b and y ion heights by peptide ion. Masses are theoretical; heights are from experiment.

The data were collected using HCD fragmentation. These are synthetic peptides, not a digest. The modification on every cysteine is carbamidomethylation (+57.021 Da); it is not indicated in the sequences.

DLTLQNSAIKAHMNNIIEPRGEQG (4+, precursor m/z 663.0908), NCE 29
204.098 3 y2
229.118 61 b2
322.162 3 y6++
330.166 30 b3
443.225 3 y8++
643.316 100 y6
646.852 6 b12++
693.685 3 y19+++
712.372 36 b13++
736.371 12 y20+++
769.393 18 b14++
772.358 73 y7
774.066 18 y21+++
783.378 9 y14++
807.748 42 y22+++
826.415 55 b15++
847.426 12 y15++
882.957 15 b16++
885.442 85 y8
903.968 6 y16++
939.499 15 b17++
983.002 12 y18++
998.527 6 y9
1040.024 24 y19++
1104.053 9 y20++
1112.569 3 y10
1226.612 3 y11

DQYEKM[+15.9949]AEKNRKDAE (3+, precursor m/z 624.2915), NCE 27
244.093 40 b2
668.338 20 y11++
732.859 20 y12++
814.391 100 y13++

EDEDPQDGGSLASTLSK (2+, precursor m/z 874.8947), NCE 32
147.113 16 y1
234.145 38 y2
245.077 39 b2
347.229 14 y3
374.119 10 b3
448.277 15 y4
489.146 13 b4
535.309 34 y5
606.346 31 y6
630.825 100 y13++
719.430 16 y7
806.462 8 y8
863.483 15 y9
920.505 55 y10
1035.532 62 y11
1163.590 16 y12
1260.643 73 y13
1375.670 8 y14

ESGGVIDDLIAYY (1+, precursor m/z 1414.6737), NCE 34
182.081 2 y1
217.082 6 b2
274.103 2 b3
331.125 37 b4
345.145 12 y2
416.182 10 y3
430.193 100 b5
529.266 24 y4
543.277 33 b6
642.350 6 y5
658.304 20 b7
757.377 14 y6
773.331 39 b8
886.415 20 b9
999.499 4 b10

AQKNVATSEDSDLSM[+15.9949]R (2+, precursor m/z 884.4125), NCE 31
175.119 14 y1
200.103 48 b2
328.198 12 b3
409.186 8 y3
442.241 53 b4
522.270 28 y4
541.309 47 b5
612.346 19 b6
637.297 5 y5
713.394 6 b7
724.329 24 y6
784.865 46 y14++
839.356 14 y7
848.894 5 y15++
968.399 13 y8
1044.496 4 b10
1055.431 39 y9
1156.479 57 y10
1227.516 100 y11
1246.555 7 b12
1326.584 31 y12
1359.639 7 b13
1440.627 46 y13
1568.722 10 y14

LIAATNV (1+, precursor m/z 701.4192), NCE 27
118.086 11 y1
227.175 22 b2
232.129 31 y2
298.213 97 b3
333.177 70 y3
369.250 92 b4
404.214 66 y4
470.297 100 b5
475.251 100 y5
584.340 66 b6

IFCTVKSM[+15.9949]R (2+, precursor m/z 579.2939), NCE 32
175.119 18 y1
261.160 40 b2
322.154 5 y2
369.202 11 y6++
409.186 24 y3
421.190 14 b3
449.218 87 y7++
522.238 6 b4
522.752 100 y8++
537.281 45 y4
636.350 39 y5
737.397 53 y6
897.428 72 y7
1044.496 14 y8

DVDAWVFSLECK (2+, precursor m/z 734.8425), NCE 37
147.113 14 y1
215.103 45 b2
307.143 100 y2
330.130 87 b3
401.167 33 b4
436.186 26 y3
549.270 27 y4
587.246 9 b5
636.302 47 y5
686.314 8 b6
783.371 75 y6
882.439 45 y7
1068.518 25 y8
1139.555 4 y9
1254.582 7 y10

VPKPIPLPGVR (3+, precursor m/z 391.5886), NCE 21
175.119 1 y1
197.128 1 b2
214.634 38 y4++
268.184 1 b5++
316.710 34 b6++
319.703 5 y6++
331.209 6 y3
373.252 31 b7++
424.771 1 y8++
428.262 100 y4
488.819 2 y9++
535.360 9 b5
537.345 6 y10++
541.346 3 y5
632.413 1 b6
638.398 4 y6
745.497 5 b7
848.535 3 y8

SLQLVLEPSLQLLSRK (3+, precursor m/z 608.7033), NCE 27
201.123 38 b2
329.182 46 b3
390.246 4 y3
442.266 23 b4
503.330 4 y4
521.324 80 y9++
541.334 9 b5
585.846 37 y10++
616.414 4 y5
642.388 100 y11++
654.419 2 b6
691.922 87 y12++
744.473 4 y6
748.464 89 y13++
812.493 49 y14++
944.589 1 y8
1041.641 21 y9
1170.684 4 y10
1283.768 3 y11

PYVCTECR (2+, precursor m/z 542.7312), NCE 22
175.119 2 y1
261.123 69 b2
335.150 12 y2
360.192 27 b3
363.139 1 y5++
412.673 4 y6++
464.192 5 y3
494.205 7 y7++
520.222 8 b4
565.240 17 y4
621.270 2 b5
725.271 65 y5
750.313 6 b6
824.339 100 y6
910.343 1 b7
987.402 29 y7

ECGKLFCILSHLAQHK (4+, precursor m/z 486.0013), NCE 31
147.113 32 y1
284.172 21 y2
290.081 6 b2
298.679 4 y5++
349.542 2 y9+++
367.209 37 y6++
402.885 5 y10+++
410.725 52 y7++
412.230 8 y3
451.908 5 y11+++
467.267 85 y8++
483.267 47 y4
523.809 77 y9++
532.301 8 y13+++
551.308 68 y14+++
588.281 3 b5
596.352 43 y5
603.824 100 y10++
604.652 20 y15+++
673.323 3 b11++
677.358 47 y11++
733.410 21 y6
733.900 47 y12++
820.442 45 y7
906.474 2 y15++
933.526 25 y8
1046.611 6 y9